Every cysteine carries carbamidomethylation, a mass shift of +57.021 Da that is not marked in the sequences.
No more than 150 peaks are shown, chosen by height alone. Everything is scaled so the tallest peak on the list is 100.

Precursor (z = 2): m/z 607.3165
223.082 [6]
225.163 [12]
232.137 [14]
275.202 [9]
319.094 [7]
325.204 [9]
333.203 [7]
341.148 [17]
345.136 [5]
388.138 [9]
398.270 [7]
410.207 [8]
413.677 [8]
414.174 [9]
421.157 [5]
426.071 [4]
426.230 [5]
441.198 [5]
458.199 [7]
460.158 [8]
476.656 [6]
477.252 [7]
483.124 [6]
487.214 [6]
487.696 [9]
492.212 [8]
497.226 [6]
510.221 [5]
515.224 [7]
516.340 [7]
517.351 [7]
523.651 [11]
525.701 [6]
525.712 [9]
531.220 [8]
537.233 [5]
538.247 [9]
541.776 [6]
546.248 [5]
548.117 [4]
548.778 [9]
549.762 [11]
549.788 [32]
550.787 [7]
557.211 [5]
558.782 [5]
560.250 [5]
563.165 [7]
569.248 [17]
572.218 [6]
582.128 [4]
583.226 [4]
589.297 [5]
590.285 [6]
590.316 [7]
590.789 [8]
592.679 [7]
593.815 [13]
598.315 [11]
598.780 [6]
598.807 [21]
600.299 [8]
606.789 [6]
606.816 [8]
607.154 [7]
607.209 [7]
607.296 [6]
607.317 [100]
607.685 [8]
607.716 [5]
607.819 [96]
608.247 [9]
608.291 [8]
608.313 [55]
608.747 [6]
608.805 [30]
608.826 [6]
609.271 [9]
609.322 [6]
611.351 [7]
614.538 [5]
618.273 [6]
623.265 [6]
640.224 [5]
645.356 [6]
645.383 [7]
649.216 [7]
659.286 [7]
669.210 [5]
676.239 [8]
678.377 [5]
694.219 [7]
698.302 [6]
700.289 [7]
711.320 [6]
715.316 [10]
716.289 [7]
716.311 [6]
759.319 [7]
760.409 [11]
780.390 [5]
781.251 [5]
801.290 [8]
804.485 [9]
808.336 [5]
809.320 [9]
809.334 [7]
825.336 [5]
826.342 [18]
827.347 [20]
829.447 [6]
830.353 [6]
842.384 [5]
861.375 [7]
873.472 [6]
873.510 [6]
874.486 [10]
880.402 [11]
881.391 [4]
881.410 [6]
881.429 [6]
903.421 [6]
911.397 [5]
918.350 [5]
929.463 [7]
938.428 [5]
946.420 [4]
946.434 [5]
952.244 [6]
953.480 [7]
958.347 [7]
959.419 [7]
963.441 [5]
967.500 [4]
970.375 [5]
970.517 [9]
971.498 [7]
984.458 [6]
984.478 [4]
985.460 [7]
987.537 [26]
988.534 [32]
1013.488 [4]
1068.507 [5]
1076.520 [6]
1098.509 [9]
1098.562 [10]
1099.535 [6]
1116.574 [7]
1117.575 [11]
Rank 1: PENLDEQIKK
ID confidence: near certain
Measured neutral mass: 1212.618 Da
Specificity: one end was not made by the enzyme
Peak annotations: y2 (275.202), b3 (341.148), y4 (516.340), y9-H2O++ (549.788), y9++ (558.782), b5 (569.248), precursor-H2O++ (598.315), precursor-NH3++ (598.807), precursor++ (607.317), precursor++ isotope (607.819), y5 (645.383), b6 (698.302), y6 (760.409), b7-H2O (808.336), b7-NH3 (809.334), b7 (826.342), y7 (873.510), y8-NH3 (970.517), y8 (987.537), y9-H2O (1098.562), y9-NH3 (1099.535), y9 (1116.574)

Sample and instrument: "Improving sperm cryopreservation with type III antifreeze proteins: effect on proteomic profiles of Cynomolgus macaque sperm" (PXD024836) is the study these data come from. The sample: organism: Macaca fascicularis; material: sperm. The enzyme used for digestion was trypsin. The data come from timsTOF Pro.